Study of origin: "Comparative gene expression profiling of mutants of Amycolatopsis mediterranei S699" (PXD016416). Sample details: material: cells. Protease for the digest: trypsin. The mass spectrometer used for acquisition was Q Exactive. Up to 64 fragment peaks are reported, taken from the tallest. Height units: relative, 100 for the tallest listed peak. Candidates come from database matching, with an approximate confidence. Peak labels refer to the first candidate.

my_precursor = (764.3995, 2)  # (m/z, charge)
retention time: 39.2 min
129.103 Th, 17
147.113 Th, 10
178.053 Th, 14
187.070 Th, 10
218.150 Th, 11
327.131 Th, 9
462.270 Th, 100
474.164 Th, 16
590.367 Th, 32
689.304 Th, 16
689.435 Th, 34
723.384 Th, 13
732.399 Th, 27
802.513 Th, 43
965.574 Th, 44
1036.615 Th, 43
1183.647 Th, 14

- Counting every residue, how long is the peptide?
  Peptide length = 14 residues.

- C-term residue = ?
  Lysine, i.e. K.

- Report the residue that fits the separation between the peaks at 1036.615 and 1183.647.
  Spacing 147.032 -> methionine (M) with oxidation, residue mass 147.035.

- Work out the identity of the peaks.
    129.103 y1-H2O
  147.113 y1
  187.070 b2
  218.150 y2
  327.131 b4-H2O
  462.270 y4
  474.164 b5-H2O
  590.367 y5
  689.435 y6
  732.399 p-CH4SO++
  802.513 y7
  965.574 y8
  1036.615 y9
  1183.647 y10

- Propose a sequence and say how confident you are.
  1) DAGTM(ox)AYLVKPFAK (confidence 0.99)

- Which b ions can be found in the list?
  b2.

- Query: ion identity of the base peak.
  The identity of the m/z 462.270 peak is y4: the last 4 residues (PFAK), charge 1+.

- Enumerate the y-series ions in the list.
  y1, y2, y4, y5, y6, y7, y8, y9 and y10.

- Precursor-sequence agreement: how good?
  Taking 764.3974 as the calculated m/z, the error equals +2.7 ppm.